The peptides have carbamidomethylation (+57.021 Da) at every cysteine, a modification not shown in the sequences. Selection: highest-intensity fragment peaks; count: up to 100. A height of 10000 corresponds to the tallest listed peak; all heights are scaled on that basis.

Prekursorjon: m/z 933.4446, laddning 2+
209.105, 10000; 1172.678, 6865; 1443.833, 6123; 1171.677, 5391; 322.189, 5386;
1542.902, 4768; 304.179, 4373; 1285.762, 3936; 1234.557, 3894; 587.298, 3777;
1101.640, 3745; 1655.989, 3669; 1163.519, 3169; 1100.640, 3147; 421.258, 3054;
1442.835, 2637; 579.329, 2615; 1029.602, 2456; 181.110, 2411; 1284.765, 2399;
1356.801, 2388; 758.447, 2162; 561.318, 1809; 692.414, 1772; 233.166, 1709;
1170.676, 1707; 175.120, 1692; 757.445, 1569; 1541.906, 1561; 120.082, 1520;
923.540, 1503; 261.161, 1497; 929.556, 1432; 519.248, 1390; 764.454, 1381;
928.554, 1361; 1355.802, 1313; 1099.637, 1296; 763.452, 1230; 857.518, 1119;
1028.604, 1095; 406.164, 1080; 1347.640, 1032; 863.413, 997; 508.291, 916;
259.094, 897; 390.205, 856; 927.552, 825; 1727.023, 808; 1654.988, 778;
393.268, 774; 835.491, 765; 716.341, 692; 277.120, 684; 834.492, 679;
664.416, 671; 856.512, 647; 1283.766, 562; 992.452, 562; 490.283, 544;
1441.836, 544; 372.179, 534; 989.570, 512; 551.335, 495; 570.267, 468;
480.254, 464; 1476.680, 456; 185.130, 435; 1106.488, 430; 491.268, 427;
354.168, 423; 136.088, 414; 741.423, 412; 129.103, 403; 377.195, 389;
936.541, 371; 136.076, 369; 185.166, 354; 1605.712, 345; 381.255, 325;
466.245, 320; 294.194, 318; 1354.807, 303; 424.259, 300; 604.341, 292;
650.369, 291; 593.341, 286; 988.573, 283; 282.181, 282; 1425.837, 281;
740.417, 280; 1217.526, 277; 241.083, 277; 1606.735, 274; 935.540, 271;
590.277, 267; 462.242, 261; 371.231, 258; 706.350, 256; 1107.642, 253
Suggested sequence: LFEEIAGNEFEPWER (confidence 0.99)
Mods: none | Elemental formula: C86H120N20O27 | Error: +6.1 ppm | Share of listed intensity explained: 17% | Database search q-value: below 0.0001 | Neutral mass: 1864.875 Da | Residues the ladder does not order: L1-F2, P12-E14
Peak assignments:
120.082  imm. F
175.120  y1
233.166  a2
261.161  b2
390.205  b3
519.248  b4
570.267  y4-NH3
587.298  y4
716.341  y5
863.413  y6
992.452  y7
1106.488  y8
1163.519  y9
1217.526  y10-NH3
1234.557  y10
1347.640  y11
1476.680  y12

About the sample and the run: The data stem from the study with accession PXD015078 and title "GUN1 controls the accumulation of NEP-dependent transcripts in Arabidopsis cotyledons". Organism: Arabidopsis thaliana. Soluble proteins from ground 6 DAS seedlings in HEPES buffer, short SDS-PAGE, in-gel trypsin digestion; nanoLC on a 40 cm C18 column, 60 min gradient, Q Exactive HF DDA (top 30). Recorded for this sample: strain: Col-0; genotype: wild type; material: seedlings (cotyledons); treatment: lincomycin; time: 6 days after sowing; extract: soluble protein fraction. Cleavage enzyme: trypsin.